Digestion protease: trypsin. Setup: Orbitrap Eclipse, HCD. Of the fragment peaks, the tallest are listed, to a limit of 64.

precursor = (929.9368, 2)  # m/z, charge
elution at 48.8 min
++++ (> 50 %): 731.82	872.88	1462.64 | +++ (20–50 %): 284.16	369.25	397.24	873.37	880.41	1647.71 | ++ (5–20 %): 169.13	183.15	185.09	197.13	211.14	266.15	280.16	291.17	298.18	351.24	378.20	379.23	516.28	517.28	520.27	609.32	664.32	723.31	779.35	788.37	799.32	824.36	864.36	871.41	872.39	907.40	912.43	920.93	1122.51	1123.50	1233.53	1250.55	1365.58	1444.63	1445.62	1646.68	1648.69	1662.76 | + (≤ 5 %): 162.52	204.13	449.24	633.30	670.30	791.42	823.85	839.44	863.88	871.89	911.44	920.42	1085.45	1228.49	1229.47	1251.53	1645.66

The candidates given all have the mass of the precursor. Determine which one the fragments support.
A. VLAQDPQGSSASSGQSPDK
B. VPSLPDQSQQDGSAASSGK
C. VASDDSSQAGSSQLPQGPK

Option B, VPSLPDQSQQDGSAASSGK. For the b and y ions, the match counts are 1 for A, 20 for B and 1 for C.

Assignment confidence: 99%
Ion assignments:
204.13: y2
291.17: y3
378.20: y4
449.24: y5
520.27: y6
664.32: y8
779.35: y9
907.40: y10
1122.51: y12
1250.55: y13
1365.58: y14
1462.64: y15
731.82: y15++
788.37: y16++
1662.76: y17
880.41: y18++
197.13: b2
284.16: b3
397.24: b4
609.32: b6
1233.53: y13-NH3
1444.63: y15-H2O
1445.62: y15-NH3
723.31: y15-NH3++
871.41: y18-H2O++
871.89: y18-NH3++
266.15: b3-H2O
379.23: b4-H2O
169.13: a2
369.25: a4
920.93: prec-H2O++
183.15: int(LP-CO)
185.09: int(PS)
211.14: int(LP)
280.16: int(PSL-H2O)
298.18: int(PSL)